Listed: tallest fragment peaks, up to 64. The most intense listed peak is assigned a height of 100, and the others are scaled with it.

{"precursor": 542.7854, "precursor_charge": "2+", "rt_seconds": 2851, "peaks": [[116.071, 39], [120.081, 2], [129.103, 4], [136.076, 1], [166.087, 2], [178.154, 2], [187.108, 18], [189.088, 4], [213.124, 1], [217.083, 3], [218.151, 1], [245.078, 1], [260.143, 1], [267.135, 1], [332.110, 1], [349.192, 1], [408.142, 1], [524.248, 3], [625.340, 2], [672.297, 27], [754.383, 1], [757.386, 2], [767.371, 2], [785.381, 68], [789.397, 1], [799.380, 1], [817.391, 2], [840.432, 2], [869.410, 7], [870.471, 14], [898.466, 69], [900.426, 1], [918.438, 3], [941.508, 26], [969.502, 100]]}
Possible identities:
* SESRPDILAP (75%)
* REQEELLAP (15%)
The fragments do not clearly separate these candidates.
Matched peaks (top candidate):
mz,ion
116.07,y1
187.11,y2
189.09,a2
217.08,b2
672.30,b6
757.39,a7
767.37,b7-H2O
785.38,b7
870.47,a8
898.47,b8
941.51,a9
969.50,b9

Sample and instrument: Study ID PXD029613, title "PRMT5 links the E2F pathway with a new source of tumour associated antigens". Organism of origin: Homo sapiens. Sample conditions: strain: HCT116; material: colon cancer cells. Digestion enzyme: none used. The instrument was Orbitrap Fusion Lumos.